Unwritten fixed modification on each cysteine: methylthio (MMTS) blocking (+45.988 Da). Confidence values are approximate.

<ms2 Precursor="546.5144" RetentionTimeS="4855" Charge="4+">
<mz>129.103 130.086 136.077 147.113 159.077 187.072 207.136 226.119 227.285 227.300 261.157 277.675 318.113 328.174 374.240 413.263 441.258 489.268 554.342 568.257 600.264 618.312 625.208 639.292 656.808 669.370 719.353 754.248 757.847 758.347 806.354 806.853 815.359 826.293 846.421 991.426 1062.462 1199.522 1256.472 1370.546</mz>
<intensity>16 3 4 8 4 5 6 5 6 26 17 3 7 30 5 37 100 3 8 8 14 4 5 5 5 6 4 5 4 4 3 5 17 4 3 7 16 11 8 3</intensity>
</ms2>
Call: RGNLIDAMLHADEEEDINK
Est. probability: 99%
Mods: none | Elemental formula: C90H147N27O34S | Calculated monoisotopic mass: 2182.0324 Da | Share of listed intensity explained: 79% | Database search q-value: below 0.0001 | Neutral mass: 2182.028 Da | Order taken from the database: R1-N3, A7-M8, D12-E14
Fragment matches:
147.11: y1
261.16: y2
374.24: y3
489.27: y4
618.31: y5
991.43: y8
1062.46: y9
1199.52: y10
600.26: y10²⁺
656.81: y11²⁺
757.85: y13²⁺
815.36: y14²⁺
328.17: b3
441.26: b4
554.34: b5
277.68: b5²⁺
669.37: b6
129.10: y1-H2O
130.09: y1-NH3
806.35: y14-H2O²⁺
806.85: y14-NH3²⁺
413.26: a4
159.08: int(DA-CO)
187.07: int(DA)
318.11: int(DAM)
758.35: y13²⁺ M+1

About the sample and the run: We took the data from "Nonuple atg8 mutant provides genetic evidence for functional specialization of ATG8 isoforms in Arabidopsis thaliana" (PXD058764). Species sampled: Arabidopsis thaliana. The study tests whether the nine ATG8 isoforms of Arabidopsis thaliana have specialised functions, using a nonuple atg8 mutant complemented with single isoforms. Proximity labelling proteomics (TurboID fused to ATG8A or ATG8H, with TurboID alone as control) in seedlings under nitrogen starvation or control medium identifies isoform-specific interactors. Conditions of this sample: strain: Col-0; material: seedlings, 7-day-old; extract: streptavidin pull-down of biotinylated proteins, on-bead trypsin digest. For digestion, trypsin was used. Measured on Orbitrap Exploris 480 (HCD).